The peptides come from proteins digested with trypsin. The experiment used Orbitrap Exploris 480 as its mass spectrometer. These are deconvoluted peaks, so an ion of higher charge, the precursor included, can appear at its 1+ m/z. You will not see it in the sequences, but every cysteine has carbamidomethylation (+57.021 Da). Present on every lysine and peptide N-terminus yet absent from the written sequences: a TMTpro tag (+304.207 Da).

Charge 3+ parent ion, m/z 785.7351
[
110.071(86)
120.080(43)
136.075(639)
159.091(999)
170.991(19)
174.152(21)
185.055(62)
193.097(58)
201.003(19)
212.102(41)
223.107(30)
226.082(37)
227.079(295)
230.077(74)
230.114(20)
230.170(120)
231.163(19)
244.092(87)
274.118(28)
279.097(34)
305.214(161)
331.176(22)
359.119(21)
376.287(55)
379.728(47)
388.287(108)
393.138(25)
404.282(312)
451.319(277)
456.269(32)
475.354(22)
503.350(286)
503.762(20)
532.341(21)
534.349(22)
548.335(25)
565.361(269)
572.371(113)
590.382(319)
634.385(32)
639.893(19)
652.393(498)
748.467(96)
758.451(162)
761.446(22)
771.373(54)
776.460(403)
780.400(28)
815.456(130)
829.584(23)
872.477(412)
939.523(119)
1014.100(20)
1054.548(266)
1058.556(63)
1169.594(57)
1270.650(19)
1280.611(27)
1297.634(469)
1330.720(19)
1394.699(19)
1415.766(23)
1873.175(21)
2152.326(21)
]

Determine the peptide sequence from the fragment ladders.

Charge 3+ and m/z 785.7351 put the neutral mass of the precursor at 2354.183 Da.

y ions, from the C-terminus, starting at water plus a proton (19.018):
y1 451.319: +432.301 = K(+304.21)
y2 565.361: +114.042 = N
y3 652.393: +87.032 = S
y4 815.456: +163.063 = Y
y5 872.477: +57.021 = G
y6 1058.556: +186.079 = W
MH+ exceeds the last y ion by 1296.63, corresponding to residues not identified by this step

b series from the N-terminal end, starting value H+ (1.007):
b1 404.282: +403.275 = V with the terminal +304.21
b2 503.350: +99.068 = V
b3 590.382: +87.032 = S
b4 776.460: +186.078 = W
b5 939.523: +163.063 = Y
b6 1054.548: +115.025 = D
b8 1297.634: +243.086 = a gap that may be D + Q, or E + N, or G + W (this step gives no order)

Result: VVSWYD<243.086>WGYSNK, incomplete where a mass is shown.

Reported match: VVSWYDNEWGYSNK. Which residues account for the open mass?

The gap of 243.086 is NE, calculated 243.086.
Whole peptide: calculated 2354.183 Da, measured 2354.183.

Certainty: firm, 99%
Fragment assignments: 159.091 [imm W] | 136.075 [imm Y] | 652.393 [y3] | 1297.634 [b8] | 872.477 [y5] | 776.460 [b4] | 590.382 [b3] | 404.282 [b1] | 503.350 [b2] | 451.319 [y1] | 565.361 [y2] | 1054.548 [b6] | 758.451 [b4-H2O] | 305.214 [intact tag] | 815.456 [y4] | 939.523 [b5] | 572.371 [b3-H2O] | 748.467 [a4] | 244.092 [int NE] | 230.077 [int DN] | 1058.556 [y6] | 1169.594 [y7-H2O] | 376.287 [a1] | 226.082 [int NE-H2O] | 279.097 [int YD] | 634.385 [y3-H2O] | 274.118 [int SW] | 1280.611 [b8-NH3] | 393.138 [int YDN] | 548.335 [y2-NH3] | 475.354 [a2] | 359.119 [int DNE]